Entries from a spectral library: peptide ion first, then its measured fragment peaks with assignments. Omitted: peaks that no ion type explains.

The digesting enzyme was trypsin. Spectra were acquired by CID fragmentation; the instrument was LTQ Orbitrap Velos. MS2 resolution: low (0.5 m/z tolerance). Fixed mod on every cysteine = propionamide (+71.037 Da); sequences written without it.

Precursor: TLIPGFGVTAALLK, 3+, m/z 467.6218
187.1	12	a2 or y3++
215.1	16	b2
308.8	27	y6++
328.2	24	b3
343.8	10	b7++
358.4	14	y7++
386.9	12	y8++
393.2	39	b8++
407.2	11	b4-H2O
444.0	36	b9++
482.4	7	b5
515.3	37	y5
528.5	27	y11-H2O++
537.4	46	y11++
571.4	11	b12++
585.0	41	y12-H2O++
594.0	58	y12++
616.4	100	y6
617.4	17	y6 isotope
627.9	7	b13++
629.3	14	b6
686.4	55	b7
687.4	12	b7 isotope
772.6	7	y8
785.4	14	b8
ID confidence: confident

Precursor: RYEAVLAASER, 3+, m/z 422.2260
267.1	14	y5++
310.2	12	b5++
323.7	41	y6++
366.7	52	b6++
391.2	25	y3
402.3	100	b7++
437.7	29	b8++
462.2	57	y4
481.4	13	b9++
515.3	19	y5-H2O
533.3	84	y5
619.3	60	b5
732.4	26	b6
ID confidence: confident